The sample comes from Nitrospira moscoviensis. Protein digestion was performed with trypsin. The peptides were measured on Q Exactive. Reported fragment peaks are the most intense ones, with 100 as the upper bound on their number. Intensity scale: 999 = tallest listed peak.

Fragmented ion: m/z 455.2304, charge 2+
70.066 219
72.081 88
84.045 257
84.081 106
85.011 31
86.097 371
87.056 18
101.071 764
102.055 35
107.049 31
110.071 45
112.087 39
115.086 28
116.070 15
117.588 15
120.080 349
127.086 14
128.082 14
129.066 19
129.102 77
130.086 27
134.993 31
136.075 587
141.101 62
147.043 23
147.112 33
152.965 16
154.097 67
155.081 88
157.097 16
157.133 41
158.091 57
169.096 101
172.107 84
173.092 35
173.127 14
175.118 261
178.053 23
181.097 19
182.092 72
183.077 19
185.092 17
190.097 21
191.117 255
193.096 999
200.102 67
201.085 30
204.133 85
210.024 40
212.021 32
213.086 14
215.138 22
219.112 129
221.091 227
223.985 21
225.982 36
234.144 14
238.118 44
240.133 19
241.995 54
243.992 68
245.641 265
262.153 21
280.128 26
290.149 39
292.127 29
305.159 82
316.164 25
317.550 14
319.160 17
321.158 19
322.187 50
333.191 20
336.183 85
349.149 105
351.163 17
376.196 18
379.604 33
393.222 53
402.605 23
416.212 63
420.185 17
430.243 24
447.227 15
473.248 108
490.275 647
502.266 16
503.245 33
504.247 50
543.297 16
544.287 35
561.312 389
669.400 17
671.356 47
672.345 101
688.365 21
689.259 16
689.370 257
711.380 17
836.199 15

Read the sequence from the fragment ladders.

A precursor at m/z 455.2304 with charge 2+ means a neutral mass of 908.446 Da.

The y ladder begins at 19.018 (water plus a proton) and is read from the C-terminus:
y1 175.118: +156.100 = R
y2 322.187: +147.069 = F
y3 393.222: +71.035 = A
y4 490.275: +97.053 = P
y5 561.312: +71.037 = A
y6 689.370: +128.058 = Q
End of the y ladder to MH+: 220.08 = a mass that would fit G + Y

Reading from the N-terminal end, the b series starts at a proton (1.007):
b2 221.091: +220.084 = a mass that would fit G + Y
b3 349.149: +128.058 = Q
b4 420.185: +71.036 = A

The steps fix {220.084}QAPAFR, where a mass stands for residues that they leave open.

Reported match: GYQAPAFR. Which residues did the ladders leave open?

- GY: calculated 220.085, observed 220.084
Total: 908.450 Da calculated, 908.446 Da from the precursor.

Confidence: high, 99%
Explained peaks: [(70.066, "immonium P"), (84.045, "immonium Q-NH3"), (101.071, "immonium Q"), (112.087, "immonium R-NH3"), (120.080, "immonium F"), (136.075, "immonium Y"), (141.101, "int(AP-CO)"), (158.091, "y1-NH3"), (169.096, "int(AP)"), (172.107, "int(QA-CO)"), (175.118, "y1"), (191.117, "int(AF-CO)"), (193.096, "a2"), (200.102, "int(QA)"), (219.112, "int(AF)"), (221.091, "b2"), (240.133, "int(APA)"), (245.641, "y4²⁺"), (292.127, "int(YQ)"), (305.159, "y2-NH3"), (316.164, "int(PAF)"), (321.158, "a3"), (322.187, "y2"), (349.149, "b3"), (376.196, "y3-NH3"), (393.222, "y3"), (420.185, "b4"), (473.248, "y4-NH3"), (490.275, "y4"), (544.287, "y5-NH3"), (561.312, "y5"), (672.345, "y6-NH3"), (689.370, "y6")]